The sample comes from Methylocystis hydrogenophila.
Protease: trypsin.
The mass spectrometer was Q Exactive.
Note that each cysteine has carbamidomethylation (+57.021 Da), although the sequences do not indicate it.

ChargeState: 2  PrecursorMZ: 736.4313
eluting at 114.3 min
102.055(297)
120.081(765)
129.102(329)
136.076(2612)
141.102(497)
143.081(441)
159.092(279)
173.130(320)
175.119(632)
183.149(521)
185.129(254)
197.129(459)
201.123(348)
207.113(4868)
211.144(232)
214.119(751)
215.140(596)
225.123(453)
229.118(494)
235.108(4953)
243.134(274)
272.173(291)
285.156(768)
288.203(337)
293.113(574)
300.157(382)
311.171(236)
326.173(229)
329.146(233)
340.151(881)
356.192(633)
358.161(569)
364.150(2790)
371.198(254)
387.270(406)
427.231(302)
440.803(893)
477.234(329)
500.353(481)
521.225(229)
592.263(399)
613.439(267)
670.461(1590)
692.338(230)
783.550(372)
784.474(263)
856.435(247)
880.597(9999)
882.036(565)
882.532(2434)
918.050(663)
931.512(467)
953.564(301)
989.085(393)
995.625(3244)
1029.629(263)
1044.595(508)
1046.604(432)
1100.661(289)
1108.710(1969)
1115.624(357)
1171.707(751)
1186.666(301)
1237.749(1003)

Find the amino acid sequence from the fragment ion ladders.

The precursor m/z of 736.4313 at charge 2+ translates to a neutral mass of 1470.848 Da.

Here is the y series, read from the C-terminus and starting from water plus a proton (19.018):
y1 175.119: +156.101 = R
y2 288.203: +113.084 = L/I
y3 387.270: +99.067 = V
y4 500.353: +113.083 = L/I
y5 613.439: +113.086 = L/I
y6 670.461: +57.022 = G
y7 783.550: +113.089 = L/I
y8 880.597: +97.047 = P
y9 995.625: +115.028 = D
y10 1108.710: +113.085 = L/I
y11 1237.749: +129.039 = E
Gap from the last y ion to MH+: 234.11 = perhaps A + Y, or F + S, or H + P (order unknown)

b fragments, read from the N-terminus, starting with one proton (1.007):
b2 235.108: +234.101 = perhaps A + Y, or F + S, or H + P (order unknown)
b3 364.150: +129.042 = E
b4 477.234: +113.084 = L/I
b5 592.263: +115.029 = D

These steps get as far as [gap 234.101]ELDPLGLLVLR, leaving the gaps open. Each L may be isoleucine.

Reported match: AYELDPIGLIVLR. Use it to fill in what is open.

234.101 Da is AY, whose residues add up to 234.100.
Whole peptide: calculated 1470.845 Da, measured 1470.848.

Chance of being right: 0.99
Matched peaks: 175.119 = y1 | 288.203 = y2 | 387.270 = y3 | 500.353 = y4 | 613.439 = y5 | 670.461 = y6 | 783.550 = y7 | 880.597 = y8 | 440.803 = y8++ | 995.625 = y9 | 1108.710 = y10 | 1237.749 = y11 | 235.108 = b2 | 364.150 = b3 | 477.234 = b4 | 592.263 = b5 | 207.113 = a2 | 183.149 = int. PI-CO | 201.123 = int. LD-CO | 211.144 = int. PI | 215.140 = int. EL-CO | 225.123 = int. EL-H2O | 229.118 = int. LD | 243.134 = int. EL | 293.113 = int. YE | 326.173 = int. LDP | 340.151 = int. ELD-H2O | 358.161 = int. ELD | 521.225 = int. YELD | 102.055 = immonium E | 136.076 = immonium Y